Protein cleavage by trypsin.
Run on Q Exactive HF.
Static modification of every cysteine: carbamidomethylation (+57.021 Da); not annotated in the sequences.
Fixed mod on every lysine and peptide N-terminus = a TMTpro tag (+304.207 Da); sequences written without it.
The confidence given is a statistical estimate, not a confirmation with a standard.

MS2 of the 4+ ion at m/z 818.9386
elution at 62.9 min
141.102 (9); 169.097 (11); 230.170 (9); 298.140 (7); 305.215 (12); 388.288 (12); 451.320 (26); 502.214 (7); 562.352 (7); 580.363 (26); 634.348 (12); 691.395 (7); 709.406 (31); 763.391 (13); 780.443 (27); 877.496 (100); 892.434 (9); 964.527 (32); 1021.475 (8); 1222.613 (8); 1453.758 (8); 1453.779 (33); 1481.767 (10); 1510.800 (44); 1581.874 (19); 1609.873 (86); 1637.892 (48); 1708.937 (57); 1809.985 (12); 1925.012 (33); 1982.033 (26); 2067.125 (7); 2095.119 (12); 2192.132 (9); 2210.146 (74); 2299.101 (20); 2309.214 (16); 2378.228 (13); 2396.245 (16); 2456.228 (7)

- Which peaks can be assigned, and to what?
  877.50 (y5), 1609.87 (b10), 2210.15 (b16), 1708.94 (b11), 1510.80 (b9), 1925.01 (b13), 1453.78 (b8), 964.53 (y6), 709.41 (y3), 780.44 (y4), 580.36 (y2), 1982.03 (b14), 451.32 (y1), 1581.87 (a10), 2309.21 (b17), 2396.25 (b18), 2378.23 (b18-H2O), 763.39 (b5), 305.22 (cleaved tag), 1809.99 (b12), 634.35 (b4), 2095.12 (b15), 169.10 (int. PA), 2192.13 (b16-H2O), 892.43 (b6), 141.10 (int. PA-CO), 1021.48 (b7), 298.14 (int. PAE), 2067.13 (a15), 562.35 (y2-H2O), 691.40 (y3-H2O)

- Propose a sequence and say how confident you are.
  GSGQEEEKGVVTN[Deamidated]GLDVSPAEEK - high

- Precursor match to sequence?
  The error is +0.4 ppm relative to the theoretical m/z of 818.9383.

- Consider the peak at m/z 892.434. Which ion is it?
  What appears at m/z 892.434 is b6, namely the first 6 residues (GSGQEE), charge 1+.